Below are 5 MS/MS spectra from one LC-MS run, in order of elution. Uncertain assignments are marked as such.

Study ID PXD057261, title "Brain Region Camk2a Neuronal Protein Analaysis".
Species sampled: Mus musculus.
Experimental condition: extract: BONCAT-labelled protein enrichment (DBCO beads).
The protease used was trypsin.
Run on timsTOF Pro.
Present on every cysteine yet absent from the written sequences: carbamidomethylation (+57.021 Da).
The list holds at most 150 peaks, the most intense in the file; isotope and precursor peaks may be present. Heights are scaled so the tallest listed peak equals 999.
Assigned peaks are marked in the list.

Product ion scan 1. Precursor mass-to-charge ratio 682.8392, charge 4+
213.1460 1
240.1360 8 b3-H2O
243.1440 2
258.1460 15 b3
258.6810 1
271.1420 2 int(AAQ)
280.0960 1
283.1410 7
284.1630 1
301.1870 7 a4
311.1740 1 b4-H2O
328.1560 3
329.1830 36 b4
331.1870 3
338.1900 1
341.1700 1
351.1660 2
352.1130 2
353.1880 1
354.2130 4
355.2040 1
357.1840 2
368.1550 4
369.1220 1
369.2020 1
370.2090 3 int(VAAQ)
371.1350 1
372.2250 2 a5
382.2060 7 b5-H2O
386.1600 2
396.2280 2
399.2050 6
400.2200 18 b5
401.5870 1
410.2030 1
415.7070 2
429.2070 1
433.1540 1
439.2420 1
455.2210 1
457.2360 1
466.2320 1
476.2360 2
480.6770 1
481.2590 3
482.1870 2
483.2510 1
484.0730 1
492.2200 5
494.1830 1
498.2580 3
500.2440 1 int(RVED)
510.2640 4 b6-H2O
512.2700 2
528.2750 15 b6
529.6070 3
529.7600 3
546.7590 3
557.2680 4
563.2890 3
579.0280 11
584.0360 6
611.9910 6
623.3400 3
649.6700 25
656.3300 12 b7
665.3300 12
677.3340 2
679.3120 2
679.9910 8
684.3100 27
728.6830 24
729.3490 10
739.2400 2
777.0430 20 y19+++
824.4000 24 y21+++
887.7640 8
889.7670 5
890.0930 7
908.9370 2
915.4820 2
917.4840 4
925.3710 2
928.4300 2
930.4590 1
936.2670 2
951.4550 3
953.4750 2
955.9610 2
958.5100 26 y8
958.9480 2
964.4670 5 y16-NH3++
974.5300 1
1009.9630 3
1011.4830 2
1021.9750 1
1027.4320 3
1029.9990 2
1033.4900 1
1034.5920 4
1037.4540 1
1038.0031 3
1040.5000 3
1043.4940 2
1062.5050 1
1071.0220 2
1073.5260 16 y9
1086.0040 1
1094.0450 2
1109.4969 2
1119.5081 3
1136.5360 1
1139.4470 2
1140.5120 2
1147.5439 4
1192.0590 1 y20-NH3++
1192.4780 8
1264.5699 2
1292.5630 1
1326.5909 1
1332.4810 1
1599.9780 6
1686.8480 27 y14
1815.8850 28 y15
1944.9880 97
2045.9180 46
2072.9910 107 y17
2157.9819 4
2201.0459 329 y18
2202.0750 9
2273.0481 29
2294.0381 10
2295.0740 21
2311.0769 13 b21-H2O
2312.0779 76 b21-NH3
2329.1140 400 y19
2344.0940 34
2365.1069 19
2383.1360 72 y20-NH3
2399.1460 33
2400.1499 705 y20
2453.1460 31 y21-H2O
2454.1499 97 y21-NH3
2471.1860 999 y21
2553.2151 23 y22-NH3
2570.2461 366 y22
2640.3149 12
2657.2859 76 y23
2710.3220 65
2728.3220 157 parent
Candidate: ASVAAQQQEETQRVEDREEGSRPK (90%)
Chemical formula: C109H182N38O44; Theoretical neutral mass: 2727.3172 Da; Matched intensity: 84%; From protein: E3 ubiquitin-protein ligase ZNF598 (Znf598, Q80YR4); Residues: 349-372; Order taken from the database: Q8-E9, T11-E15, R17-K24

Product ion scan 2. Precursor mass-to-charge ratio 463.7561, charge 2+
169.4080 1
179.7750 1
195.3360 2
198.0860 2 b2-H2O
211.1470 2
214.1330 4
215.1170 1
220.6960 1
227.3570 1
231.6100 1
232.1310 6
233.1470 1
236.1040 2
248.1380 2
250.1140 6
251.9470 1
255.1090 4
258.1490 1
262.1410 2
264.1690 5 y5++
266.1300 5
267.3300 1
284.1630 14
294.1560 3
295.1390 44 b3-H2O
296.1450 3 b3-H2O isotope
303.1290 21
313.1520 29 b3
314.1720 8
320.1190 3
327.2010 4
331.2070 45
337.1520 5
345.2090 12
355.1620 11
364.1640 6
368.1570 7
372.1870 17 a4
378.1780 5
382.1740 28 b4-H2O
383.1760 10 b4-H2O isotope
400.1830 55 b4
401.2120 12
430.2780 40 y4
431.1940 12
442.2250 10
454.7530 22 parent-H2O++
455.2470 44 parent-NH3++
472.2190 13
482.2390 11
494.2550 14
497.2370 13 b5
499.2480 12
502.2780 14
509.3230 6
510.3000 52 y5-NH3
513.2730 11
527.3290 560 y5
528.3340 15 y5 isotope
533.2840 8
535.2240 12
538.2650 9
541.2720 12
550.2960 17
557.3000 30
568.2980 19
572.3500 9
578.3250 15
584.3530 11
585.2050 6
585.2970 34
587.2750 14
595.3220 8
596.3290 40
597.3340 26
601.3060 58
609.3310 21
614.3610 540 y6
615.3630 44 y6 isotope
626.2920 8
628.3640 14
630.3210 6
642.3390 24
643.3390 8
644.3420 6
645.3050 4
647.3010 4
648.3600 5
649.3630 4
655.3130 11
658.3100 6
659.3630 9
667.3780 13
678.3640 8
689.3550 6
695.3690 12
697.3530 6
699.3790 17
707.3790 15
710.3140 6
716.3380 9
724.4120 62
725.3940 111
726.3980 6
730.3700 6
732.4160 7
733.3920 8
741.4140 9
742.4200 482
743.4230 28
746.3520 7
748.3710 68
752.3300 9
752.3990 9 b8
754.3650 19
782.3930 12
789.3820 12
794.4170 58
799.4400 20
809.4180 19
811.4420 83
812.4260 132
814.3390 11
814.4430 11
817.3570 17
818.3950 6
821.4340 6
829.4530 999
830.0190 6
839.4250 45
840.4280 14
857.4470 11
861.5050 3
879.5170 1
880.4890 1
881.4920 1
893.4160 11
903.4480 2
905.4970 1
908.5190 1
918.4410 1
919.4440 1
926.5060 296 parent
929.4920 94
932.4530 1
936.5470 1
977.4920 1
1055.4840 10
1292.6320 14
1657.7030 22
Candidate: QSPSPAALR (90%)
Chemical formula: C39H67N13O13; Theoretical neutral mass: 925.4981 Da; Matched intensity: 36%; From protein: Uncharacterized protein (A230052G05Rik, Q8C546); Residues: 131-139; Order taken from the database: Q1-P3, A6-L8

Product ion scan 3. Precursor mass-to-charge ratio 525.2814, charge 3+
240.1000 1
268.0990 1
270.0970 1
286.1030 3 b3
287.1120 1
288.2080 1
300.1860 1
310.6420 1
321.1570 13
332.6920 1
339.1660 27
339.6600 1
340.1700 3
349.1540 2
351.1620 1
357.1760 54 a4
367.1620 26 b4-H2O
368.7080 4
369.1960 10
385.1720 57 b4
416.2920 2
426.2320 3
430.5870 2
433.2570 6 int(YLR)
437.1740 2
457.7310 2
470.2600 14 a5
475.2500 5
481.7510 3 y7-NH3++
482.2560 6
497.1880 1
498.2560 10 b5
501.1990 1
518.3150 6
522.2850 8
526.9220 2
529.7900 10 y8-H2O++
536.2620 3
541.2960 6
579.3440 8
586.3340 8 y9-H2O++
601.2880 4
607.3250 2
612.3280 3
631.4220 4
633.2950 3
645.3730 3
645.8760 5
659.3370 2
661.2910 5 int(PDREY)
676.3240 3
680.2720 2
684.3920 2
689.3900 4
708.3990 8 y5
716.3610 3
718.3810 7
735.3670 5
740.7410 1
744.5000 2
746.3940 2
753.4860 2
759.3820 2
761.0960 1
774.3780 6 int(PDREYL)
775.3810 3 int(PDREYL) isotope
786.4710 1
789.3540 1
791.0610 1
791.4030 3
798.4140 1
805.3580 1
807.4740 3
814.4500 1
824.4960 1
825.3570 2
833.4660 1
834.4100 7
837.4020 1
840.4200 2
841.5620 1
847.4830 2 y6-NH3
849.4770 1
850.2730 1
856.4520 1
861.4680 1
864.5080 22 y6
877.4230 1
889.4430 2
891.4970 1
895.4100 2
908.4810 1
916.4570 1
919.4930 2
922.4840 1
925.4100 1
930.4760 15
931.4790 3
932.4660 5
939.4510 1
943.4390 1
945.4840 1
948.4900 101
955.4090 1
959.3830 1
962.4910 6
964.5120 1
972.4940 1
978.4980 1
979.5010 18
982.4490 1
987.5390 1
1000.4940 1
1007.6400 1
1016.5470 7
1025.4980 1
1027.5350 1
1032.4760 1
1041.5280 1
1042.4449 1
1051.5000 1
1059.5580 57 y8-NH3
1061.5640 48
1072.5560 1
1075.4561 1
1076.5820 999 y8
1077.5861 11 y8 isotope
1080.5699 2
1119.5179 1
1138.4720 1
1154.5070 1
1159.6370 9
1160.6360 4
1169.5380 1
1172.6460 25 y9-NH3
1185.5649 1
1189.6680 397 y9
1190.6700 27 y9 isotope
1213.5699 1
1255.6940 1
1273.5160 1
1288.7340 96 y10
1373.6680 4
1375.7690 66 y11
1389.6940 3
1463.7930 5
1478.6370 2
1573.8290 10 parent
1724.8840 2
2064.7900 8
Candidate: [Gln->pyro-Glu]-QSSVIPDREYLRK (90%)
Chemical formula: C69H112N20O22; Theoretical neutral mass: 1572.8260 Da; Matched intensity: 79%; From protein: Pyridoxine-5'-phosphate oxidase (Pnpo, Q91XF0); Residues: 174-186; Order taken from the database: Q1-S2, P6-D7, E9-K13

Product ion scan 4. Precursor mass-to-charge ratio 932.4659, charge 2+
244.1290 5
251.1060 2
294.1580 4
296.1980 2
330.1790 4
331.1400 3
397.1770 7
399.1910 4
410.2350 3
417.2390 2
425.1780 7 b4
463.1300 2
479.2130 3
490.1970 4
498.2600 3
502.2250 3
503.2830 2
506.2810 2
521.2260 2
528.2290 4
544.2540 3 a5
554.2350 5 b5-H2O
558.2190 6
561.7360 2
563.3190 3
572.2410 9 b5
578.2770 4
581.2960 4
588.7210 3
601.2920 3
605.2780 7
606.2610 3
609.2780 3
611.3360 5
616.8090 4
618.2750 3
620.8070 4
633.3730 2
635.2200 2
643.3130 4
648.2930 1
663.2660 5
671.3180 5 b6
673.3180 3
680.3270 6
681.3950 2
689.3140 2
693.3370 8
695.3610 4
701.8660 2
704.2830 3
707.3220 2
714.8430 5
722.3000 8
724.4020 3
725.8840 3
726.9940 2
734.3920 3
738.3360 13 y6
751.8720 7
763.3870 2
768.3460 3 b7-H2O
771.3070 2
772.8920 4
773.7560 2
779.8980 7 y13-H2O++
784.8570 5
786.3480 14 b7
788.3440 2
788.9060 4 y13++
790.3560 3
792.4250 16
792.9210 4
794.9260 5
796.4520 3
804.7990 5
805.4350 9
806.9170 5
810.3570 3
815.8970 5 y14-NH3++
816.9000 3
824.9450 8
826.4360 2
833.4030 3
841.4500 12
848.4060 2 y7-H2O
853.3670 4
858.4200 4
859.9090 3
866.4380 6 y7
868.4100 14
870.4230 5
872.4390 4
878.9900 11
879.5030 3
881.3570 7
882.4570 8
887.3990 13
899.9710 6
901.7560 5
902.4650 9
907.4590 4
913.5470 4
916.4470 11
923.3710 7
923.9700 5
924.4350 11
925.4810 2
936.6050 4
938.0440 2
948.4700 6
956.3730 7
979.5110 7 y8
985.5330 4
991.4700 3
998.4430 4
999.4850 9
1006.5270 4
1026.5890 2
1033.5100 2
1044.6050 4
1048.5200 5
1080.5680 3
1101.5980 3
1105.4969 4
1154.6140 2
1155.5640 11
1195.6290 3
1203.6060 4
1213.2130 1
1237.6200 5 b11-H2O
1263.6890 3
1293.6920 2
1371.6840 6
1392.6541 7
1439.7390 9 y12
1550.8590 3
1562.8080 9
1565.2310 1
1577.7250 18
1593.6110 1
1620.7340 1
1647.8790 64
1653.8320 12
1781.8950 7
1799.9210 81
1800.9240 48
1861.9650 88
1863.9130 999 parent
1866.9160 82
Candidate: TDAHFVDVIKEDSLM[Oxidation]K (60%)

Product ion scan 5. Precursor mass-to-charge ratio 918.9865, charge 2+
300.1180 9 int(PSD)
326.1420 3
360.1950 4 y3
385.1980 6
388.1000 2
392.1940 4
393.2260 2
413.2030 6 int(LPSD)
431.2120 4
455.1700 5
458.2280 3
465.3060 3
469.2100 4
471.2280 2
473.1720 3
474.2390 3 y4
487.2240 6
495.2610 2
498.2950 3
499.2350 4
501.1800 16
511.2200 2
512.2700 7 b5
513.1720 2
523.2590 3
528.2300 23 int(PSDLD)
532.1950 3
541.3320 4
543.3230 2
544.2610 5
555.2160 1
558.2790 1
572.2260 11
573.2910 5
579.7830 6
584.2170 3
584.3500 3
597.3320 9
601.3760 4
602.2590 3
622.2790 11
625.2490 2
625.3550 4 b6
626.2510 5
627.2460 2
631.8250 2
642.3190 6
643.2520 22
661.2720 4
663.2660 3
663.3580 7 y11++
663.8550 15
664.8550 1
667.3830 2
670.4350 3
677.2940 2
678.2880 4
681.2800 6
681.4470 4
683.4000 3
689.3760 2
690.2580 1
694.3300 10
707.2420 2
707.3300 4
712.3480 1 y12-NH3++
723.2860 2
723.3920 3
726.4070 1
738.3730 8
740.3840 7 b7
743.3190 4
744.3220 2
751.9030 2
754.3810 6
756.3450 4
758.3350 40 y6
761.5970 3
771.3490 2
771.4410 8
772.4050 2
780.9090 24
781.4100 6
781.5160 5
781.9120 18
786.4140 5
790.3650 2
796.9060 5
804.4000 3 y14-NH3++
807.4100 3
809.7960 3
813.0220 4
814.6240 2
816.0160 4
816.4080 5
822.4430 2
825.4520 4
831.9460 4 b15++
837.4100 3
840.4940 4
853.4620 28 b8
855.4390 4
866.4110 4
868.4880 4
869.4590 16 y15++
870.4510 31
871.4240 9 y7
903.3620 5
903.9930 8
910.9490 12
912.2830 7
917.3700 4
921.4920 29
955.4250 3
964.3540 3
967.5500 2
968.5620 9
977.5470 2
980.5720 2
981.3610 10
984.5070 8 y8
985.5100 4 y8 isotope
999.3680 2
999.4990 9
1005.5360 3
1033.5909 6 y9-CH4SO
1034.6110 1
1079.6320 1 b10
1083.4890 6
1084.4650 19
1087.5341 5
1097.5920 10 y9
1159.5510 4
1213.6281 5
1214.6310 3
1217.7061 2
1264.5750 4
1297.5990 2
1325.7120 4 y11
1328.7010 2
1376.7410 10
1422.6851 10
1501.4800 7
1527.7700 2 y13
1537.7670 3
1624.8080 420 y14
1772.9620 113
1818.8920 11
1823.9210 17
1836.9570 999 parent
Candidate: VLPSDLDLLLHM[Oxidation]NNAR (90%)
Chemical formula: C79H133N23O25S; Theoretical neutral mass: 1835.9564 Da; Matched intensity: 67%; From protein: Protein THEM6 (Them6, Q80ZW2); Residues: 54-69; Order taken from the database: S4-D5, H11-M12, N14-A15